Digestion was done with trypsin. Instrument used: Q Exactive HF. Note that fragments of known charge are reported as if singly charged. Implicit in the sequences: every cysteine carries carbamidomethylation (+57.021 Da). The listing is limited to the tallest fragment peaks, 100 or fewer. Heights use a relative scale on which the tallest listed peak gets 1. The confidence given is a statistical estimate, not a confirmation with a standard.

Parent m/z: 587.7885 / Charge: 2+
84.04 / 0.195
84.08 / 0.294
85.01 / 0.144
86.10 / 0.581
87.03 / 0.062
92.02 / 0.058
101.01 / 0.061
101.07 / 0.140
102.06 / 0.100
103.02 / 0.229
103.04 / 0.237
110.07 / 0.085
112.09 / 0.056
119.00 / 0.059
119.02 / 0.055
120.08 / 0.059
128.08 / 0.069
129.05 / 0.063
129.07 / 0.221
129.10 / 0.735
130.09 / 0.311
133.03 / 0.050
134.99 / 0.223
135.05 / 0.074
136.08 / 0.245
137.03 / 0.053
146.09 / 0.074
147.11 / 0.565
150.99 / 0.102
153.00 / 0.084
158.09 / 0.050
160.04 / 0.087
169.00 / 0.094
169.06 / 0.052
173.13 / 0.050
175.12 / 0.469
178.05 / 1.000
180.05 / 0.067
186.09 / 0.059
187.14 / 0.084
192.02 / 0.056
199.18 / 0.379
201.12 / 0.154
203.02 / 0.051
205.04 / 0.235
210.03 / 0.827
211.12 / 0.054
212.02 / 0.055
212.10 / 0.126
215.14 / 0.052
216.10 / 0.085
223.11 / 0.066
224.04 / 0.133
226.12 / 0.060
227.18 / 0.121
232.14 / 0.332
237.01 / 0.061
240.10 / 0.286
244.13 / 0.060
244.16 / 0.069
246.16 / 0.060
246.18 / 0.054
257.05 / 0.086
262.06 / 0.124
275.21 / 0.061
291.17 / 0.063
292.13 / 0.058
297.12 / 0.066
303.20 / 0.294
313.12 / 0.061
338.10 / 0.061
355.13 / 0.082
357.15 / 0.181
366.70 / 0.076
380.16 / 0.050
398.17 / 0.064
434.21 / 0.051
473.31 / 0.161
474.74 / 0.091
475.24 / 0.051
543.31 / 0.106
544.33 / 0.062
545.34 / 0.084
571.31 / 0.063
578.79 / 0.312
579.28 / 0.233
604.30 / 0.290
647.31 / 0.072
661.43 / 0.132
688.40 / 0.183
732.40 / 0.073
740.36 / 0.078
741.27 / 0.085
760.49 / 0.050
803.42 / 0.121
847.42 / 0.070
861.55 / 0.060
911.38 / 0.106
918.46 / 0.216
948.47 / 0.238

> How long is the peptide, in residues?
Residue count: 11.

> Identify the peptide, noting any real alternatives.
QQDDTNGLGVK
Certainty: very strong

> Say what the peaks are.
84.04 Imm-Q-NH3, 84.08 Imm-K-NH3, 86.10 Imm-L/I, 101.07 a1, 129.10 y1-H2O, 130.09 y1-NH3, 147.11 y1, 240.10 b2-NH3, 246.18 y2, 303.20 y3, 355.13 b3-NH3, 473.31 y5, 578.79 precursor-H2O++, 579.28 precursor-NH3++, 688.40 y7, 741.27 b7-H2O, 803.42 y8, 911.38 b9-H2O, 918.46 y9

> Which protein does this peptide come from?
ER-localized J domain-containing protein 5 (ERJ5, P43613, Saccharomyces cerevisiae), residues 170 to 180.

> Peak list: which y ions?
y1, y2, y3, y5, y7, y8 and y9.

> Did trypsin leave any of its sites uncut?
Missed cleavages: none.